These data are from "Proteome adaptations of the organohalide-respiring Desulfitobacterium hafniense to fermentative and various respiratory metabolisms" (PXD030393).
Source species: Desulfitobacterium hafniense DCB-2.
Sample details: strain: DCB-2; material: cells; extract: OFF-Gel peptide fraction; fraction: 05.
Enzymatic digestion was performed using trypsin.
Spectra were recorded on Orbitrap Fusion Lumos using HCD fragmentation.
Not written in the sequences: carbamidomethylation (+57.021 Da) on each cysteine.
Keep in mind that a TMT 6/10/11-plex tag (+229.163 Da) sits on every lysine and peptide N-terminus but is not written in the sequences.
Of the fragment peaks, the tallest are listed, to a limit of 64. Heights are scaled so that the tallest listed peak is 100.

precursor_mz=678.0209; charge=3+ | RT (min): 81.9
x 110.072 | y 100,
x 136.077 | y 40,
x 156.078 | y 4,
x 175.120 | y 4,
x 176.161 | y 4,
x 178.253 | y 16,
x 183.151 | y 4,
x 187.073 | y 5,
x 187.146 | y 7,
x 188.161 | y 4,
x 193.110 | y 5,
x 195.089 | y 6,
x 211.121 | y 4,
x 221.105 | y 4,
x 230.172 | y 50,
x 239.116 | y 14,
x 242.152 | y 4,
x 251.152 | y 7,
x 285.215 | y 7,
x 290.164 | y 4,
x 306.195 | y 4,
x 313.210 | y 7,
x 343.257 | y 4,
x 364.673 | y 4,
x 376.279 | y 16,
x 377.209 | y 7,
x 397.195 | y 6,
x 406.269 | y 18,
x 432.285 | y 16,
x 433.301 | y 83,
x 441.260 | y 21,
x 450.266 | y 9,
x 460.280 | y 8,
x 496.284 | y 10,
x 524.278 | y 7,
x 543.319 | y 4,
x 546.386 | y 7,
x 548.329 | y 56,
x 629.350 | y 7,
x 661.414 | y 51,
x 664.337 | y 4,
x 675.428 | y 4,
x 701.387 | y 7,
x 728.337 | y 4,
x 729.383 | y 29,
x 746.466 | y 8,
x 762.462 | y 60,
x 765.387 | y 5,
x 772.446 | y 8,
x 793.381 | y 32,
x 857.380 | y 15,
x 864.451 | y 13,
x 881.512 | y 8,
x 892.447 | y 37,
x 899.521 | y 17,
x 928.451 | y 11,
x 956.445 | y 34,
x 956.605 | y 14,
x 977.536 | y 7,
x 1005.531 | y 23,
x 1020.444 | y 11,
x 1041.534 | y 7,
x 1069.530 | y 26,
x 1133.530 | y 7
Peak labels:
Imm-H: 110.072
Imm-Y: 136.077
int GE: 187.073
int HT-CO: 211.121
int HT-H2O: 221.105
intact tag: 230.172
int HT: 239.116
int LH: 251.152
y1: 376.279
b1: 377.209
y2: 433.301
y6-H2O^2: 441.260
y6^2: 450.266
b2-CH4SO: 460.280
a2: 496.284
b2: 524.278
y3: 548.329
y4: 661.414
b4-CH4SO: 664.337
b4: 728.337
y5: 762.462
b5-CH4SO: 793.381
b5: 857.380
y6-H2O: 881.512
y6: 899.521
b6-CH4SO: 956.445
b6: 1020.444
b7-CH4SO: 1069.530
b7: 1133.530
Best hit: M(ox)FM(ox)GEYLHTIDGK
Confidence in the match: very high
Competing matches: none
Mods: oxidation on M1 and oxidation on M3
Mass error: +9.7 ppm
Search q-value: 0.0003
From protein: Transcriptional regulator MraZ (mraZ, B8FT65)
Position in protein: 1-13
Organism: Desulfitobacterium hafniense
Order not shown by the fragments: M3-G4